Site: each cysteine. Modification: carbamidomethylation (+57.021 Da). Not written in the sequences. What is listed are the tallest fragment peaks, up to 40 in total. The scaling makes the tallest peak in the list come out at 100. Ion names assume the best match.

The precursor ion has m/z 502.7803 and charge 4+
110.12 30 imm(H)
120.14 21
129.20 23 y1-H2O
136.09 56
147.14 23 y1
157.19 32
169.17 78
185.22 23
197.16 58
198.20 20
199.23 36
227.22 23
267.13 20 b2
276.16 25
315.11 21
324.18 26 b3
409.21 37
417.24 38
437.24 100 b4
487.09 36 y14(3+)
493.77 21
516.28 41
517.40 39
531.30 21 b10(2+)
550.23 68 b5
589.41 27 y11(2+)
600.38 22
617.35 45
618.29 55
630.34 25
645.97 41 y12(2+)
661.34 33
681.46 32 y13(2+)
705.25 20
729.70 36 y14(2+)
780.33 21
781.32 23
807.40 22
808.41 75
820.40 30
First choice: HEGIIPALE[Methyl]SSHALAHALK
Confidence: 85%
Modifications: methylation on E9
Molecular formula: C90H146N26O26
Calculated monoisotopic mass: 2007.0902 Da
Mass error: +1.0 ppm
Intensity explained: 34%
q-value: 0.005
Neutral mass: 2007.092 Da
Residues whose order the peaks leave open: H1-E2, E9-S10, S11-L18

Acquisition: Sample species: Salmonella phage SPN3US. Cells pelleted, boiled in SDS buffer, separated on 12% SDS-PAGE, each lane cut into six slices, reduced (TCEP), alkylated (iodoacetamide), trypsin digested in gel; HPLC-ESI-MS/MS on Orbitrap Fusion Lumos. Recorded for this sample: material: cells; medium: M9CA medium with glucose. Cleavage enzyme: trypsin. Data were collected on Orbitrap Fusion Lumos. The fragment scans are low resolution (about ±0.5 m/z).